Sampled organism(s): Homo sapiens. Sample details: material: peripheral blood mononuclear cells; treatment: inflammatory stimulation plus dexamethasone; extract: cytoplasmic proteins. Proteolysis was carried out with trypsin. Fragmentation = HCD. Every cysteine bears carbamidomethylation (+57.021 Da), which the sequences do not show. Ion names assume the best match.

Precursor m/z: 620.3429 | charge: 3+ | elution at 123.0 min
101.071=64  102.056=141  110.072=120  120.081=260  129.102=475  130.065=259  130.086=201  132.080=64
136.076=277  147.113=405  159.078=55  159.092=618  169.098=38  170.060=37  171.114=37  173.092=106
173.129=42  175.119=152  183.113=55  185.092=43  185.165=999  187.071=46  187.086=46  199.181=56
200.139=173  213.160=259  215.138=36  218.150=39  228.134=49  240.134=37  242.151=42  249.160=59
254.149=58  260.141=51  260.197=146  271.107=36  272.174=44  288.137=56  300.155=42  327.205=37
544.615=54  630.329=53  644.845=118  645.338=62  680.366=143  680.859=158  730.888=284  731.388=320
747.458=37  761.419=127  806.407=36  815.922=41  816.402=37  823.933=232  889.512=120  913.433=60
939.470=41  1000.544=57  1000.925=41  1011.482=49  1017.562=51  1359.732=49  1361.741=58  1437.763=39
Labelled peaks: 147.113 = y1+ | 260.197 = y2+ | 761.419 = y6+ | 889.512 = y7+ | 1017.562 = y8+ | 644.845 = y11++ | 1359.732 = y12+ | 680.366 = y12++ | 730.888 = y13++ | 823.933 = y14++ | 213.160 = b2+ | 129.102 = y1-H2O+ | 130.086 = y1-NH3+ | 1000.544 = y8-NH3+ | 185.165 = a2+ | 173.092 = TA internal | 200.139 = VQ-CO internal | 228.134 = VQ internal | 101.071 = Imm-Q | 102.056 = Imm-E | 159.092 = Imm-W | 731.388 = y13++ 13C
Suggested sequence: VIWTAGDVQKECVLLK
P(correct): 99%
Other contenders: none
PTMs: only the fixed ones; Neutral mass: 1858.007 Da